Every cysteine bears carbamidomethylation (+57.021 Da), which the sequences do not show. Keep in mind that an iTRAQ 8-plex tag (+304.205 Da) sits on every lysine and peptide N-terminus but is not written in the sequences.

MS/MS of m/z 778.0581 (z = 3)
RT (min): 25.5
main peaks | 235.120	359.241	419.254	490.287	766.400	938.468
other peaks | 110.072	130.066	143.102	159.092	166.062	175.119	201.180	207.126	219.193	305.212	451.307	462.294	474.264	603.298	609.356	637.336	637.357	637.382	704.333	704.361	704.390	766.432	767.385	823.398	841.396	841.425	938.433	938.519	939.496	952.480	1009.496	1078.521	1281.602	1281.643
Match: NAFEWGSANIPHTEDAIR, 0.99
PTMs: only the fixed ones | Formula: C96[13C]7H154N29[15N]O32 | Monoisotopic mass: 2331.1551 Da | Bonds covered: 14 of 17 | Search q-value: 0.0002 | Protein: folate gamma-glutamyl hydrolase (Ahy_B08g092264, A0A444Y3F7) | Protein positions: 177-194 | Taxon: Arachis hypogaea | Precursor neutral mass: 2331.152 Da | Order not fixed by the main ion series: S7-N9, A16-I17
Peak assignments:
* 938.468 = y8
* 766.400 = b4
* 490.287 = b2
* 419.254 = b1
* 359.241 = y3
* 235.120 = int. PH
* 159.092 = immonium W
* 637.357 = b3
* 704.361 = y6
* 175.119 = y1
* 110.072 = immonium H
* 841.425 = y7
* 474.264 = y4
* 1281.602 = b9
* 462.294 = a2
* 609.356 = a3
* 1078.521 = b7-H2O
* 823.398 = y7-H2O
* 305.212 = tag ion
* 952.480 = b5
* 1009.496 = b6
* 603.298 = y5

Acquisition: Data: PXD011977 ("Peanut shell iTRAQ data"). The sample derives from Arachis hypogaea. The sample: run type: fraction series; material: shell; extract: high-pH reversed-phase peptide fraction; itraq channels: mixed treatment conditions. Digestion was done with trypsin. Spectra were acquired on TripleTOF 5600.